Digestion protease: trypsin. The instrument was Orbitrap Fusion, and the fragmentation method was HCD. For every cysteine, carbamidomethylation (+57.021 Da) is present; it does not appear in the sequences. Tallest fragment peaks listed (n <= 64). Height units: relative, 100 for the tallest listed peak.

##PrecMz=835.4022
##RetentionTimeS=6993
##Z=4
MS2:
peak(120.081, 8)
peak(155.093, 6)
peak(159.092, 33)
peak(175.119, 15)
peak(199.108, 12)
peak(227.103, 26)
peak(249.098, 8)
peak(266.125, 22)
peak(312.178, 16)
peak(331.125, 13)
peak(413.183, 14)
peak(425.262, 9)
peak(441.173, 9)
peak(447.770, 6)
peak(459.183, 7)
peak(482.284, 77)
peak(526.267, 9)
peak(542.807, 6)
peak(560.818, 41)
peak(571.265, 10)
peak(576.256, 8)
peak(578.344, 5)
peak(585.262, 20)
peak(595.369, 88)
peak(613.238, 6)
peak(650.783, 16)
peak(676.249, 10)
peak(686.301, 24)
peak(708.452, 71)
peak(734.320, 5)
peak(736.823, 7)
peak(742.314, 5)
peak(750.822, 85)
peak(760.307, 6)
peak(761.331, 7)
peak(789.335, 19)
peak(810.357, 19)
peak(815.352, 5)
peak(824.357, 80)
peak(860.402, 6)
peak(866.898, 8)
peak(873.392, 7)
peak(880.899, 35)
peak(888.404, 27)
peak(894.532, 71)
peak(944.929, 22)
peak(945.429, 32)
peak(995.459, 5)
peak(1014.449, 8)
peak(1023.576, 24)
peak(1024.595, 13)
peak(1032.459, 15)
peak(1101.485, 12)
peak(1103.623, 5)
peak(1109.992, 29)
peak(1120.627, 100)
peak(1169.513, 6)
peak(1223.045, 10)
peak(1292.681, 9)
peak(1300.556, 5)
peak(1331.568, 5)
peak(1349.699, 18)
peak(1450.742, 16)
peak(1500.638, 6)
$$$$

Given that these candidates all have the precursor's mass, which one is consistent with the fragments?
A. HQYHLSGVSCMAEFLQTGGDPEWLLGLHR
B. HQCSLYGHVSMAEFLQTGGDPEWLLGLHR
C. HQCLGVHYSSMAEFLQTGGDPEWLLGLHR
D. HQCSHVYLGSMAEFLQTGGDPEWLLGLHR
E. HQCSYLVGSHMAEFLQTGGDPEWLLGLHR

Choice E (HQCSYLVGSHMAEFLQTGGDPEWLLGLHR). b and y ion matches: 28 for A, 29 for B, 28 for C, 28 for D and 33 for E.

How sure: 99%
Fragment ions:
1120.627 y9+
595.369 y5+
750.822 b13++
824.357 b14++
482.284 y4+
708.452 y6+
894.532 y7+
560.818 y9++
880.899 b15++
159.092 immonium W
945.429 b8+
1109.992 b20++
888.404 b7+
227.103 int. PE
1023.576 y8+
686.301 b12++
266.125 b2+
944.929 b16++
585.262 b10++
789.335 b6+
1349.699 y12+
650.783 b11++
312.178 y2+
1450.742 y13+
175.119 y1+
1032.459 b9+
413.183 int. PEW
331.125 int. TGGD
199.108 int. PE-CO
1223.045 b22++
676.249 b5+
425.262 y3+
526.267 int. PEWL
1292.681 y11+
249.098 b2-NH3+
576.256 b10-H2O++
1014.449 b9-H2O+
120.081 immonium F
1169.513 b10+
1500.638 b13+
447.770 y7++
815.352 b14-H2O++
1300.556 b11+
995.459 b17++
742.314 b13-NH3++
578.344 y5-NH3+